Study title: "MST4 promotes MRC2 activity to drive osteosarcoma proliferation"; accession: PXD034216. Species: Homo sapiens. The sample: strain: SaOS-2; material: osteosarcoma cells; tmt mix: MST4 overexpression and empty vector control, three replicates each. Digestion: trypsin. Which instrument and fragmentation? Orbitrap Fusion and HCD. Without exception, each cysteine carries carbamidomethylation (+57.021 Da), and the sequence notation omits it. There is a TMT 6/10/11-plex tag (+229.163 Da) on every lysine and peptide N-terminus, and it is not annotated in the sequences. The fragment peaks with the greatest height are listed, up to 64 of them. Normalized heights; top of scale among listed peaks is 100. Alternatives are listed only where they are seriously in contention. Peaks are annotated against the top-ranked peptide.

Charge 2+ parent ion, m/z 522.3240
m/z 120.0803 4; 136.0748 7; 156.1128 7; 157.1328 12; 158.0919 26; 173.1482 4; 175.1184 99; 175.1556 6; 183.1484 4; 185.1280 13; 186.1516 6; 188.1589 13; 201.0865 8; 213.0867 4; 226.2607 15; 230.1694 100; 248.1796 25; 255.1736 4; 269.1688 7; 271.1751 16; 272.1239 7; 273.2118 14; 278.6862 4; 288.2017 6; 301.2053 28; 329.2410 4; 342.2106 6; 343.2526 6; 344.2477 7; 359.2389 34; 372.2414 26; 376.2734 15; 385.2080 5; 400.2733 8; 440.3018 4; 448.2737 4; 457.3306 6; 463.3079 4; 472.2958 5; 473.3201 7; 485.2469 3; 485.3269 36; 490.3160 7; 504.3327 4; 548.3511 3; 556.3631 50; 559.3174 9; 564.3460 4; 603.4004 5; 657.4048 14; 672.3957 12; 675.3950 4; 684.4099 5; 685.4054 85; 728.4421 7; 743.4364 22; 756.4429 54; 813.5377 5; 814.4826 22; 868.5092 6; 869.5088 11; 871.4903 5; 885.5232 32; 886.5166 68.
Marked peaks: [(175.1184, "y1 +R"), (288.2017, "y2 +L"), (359.2389, "y3 +A"), (559.3174, "y5 +AE"), (672.3957, "y6 +L"), (743.4364, "y7 +A"), (301.2053, "b1 +A"), (372.2414, "b2 +A"), (485.3269, "b3 +L"), (556.3631, "b4 +A"), (685.4054, "b5 +E"), (756.4429, "b6 +A"), (158.0919, "y1-NH3"), (271.1751, "y2-NH3"), (342.2106, "y3-NH3"), (273.2118, "a1"), (344.2477, "a2"), (457.3306, "a3"), (728.4421, "a6"), (157.1328, "int AL-CO"), (185.1280, "int AL"), (201.0865, "int AE"), (272.1239, "int AEA"), (385.2080, "int ALAE"), (230.1694, "tag ion")]
Best match: AALAEALR (prob. 99%)
Molecular formula: C43[13C]4H83N12[15N]O13
Calculated monoisotopic mass: 1042.6338 Da
Explained intensity: 65%
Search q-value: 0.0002
Organism: Homo sapiens
Precursor neutral mass: 1042.633 Da
Order not shown by the fragments: none